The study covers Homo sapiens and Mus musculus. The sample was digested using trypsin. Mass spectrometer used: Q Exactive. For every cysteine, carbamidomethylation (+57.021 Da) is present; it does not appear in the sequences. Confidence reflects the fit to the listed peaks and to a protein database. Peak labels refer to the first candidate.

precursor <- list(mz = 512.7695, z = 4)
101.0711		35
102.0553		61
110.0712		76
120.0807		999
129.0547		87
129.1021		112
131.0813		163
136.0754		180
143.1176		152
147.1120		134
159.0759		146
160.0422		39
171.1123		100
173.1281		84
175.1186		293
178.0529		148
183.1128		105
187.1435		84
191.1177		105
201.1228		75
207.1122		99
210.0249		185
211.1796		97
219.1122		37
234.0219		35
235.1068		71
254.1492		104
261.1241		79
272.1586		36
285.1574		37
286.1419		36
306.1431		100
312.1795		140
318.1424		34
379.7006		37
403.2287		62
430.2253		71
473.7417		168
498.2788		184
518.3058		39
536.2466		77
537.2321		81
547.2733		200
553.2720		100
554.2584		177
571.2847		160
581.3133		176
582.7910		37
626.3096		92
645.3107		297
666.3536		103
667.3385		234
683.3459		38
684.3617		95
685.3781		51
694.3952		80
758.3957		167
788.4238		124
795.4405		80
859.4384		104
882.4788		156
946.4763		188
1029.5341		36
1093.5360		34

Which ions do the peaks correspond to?
175.12 -> y1; 312.18 -> y2; 498.28 -> y4; 645.31 -> y5; 758.40 -> y6; 379.70 -> y6^2+; 859.44 -> y7; 430.23 -> y7^2+; 946.48 -> y8; 473.74 -> y8^2+; 1093.54 -> y9; 547.27 -> y9^2+; 582.79 -> y10^2+; 626.31 -> y11^2+; 171.11 -> b2; 285.16 -> b3; 571.28 -> b6; 684.36 -> b7; 581.31 -> y5-CH4SO; 694.40 -> y6-CH4SO; 795.44 -> y7-CH4SO; 882.48 -> y8-CH4SO; 553.27 -> b6-H2O; 554.26 -> b6-NH3; 666.35 -> b7-H2O; 667.34 -> b7-NH3; 143.12 -> a2; 131.08 -> internal SA-CO; 159.08 -> internal SA; 173.13 -> internal IS-CO; 183.11 -> internal IS-H2O; 191.12 -> internal AF-CO; 201.12 -> internal IS; 207.11 -> internal FS-CO; 219.11 -> internal AF; 235.11 -> internal FS; 254.15 -> internal ISA-H2O; 261.12 -> internal IM(ox); 272.16 -> internal ISA; 306.14 -> internal SAF; 101.07 -> immonium Q; 110.07 -> immonium H; 120.08 -> immonium F

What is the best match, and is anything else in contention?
{"LGNTQGIISAFSTIM(ox)SVHR": "99%"}

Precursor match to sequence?
The calculated m/z is 512.7703, so the error is -1.5 ppm.

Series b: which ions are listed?
b2, b3, b6 and b7.

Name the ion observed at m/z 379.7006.
The peak at m/z 379.7006 comes from y6^2+, that is, the last 6 residues (IMSVHR), charge 2+.